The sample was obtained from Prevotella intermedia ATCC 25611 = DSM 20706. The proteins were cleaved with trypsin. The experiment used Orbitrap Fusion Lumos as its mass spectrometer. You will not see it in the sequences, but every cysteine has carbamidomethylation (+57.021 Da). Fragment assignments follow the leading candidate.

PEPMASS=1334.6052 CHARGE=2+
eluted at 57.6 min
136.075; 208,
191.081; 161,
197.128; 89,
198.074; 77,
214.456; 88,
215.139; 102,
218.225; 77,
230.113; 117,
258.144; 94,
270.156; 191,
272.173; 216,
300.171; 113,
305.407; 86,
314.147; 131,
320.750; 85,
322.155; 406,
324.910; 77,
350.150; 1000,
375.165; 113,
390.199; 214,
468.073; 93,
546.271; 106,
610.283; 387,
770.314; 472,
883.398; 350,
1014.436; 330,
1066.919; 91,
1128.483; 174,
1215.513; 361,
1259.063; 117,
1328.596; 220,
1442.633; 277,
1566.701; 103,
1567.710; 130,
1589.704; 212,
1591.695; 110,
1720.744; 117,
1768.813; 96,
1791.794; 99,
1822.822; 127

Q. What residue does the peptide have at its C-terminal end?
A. It is lysine (K).

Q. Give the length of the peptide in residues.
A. It has 22 residues.

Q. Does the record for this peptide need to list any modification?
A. No modification to report.

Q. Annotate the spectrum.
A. imm Y (136.075), internal-IT-H2O (197.128), internal-IT (215.139), internal-TQ (230.113), y2-H2O (258.144), internal-WI-CO (272.173), internal-WI (300.171), internal-QGQ (314.147), a2 (322.155), b2 (350.150), y3 (390.199), b4-H2O (546.271), y5 (610.283), y6 (770.314), y7 (883.398), y8 (1014.436), y9 (1128.483), y10 (1215.513), y11 (1328.596), y12 (1442.633), y13 (1589.704), y14 (1720.744), y15 (1791.794)

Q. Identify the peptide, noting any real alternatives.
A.
#1 YWITQGQAMFNLSNMLCGYNEK, very strong

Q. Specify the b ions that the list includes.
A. b2.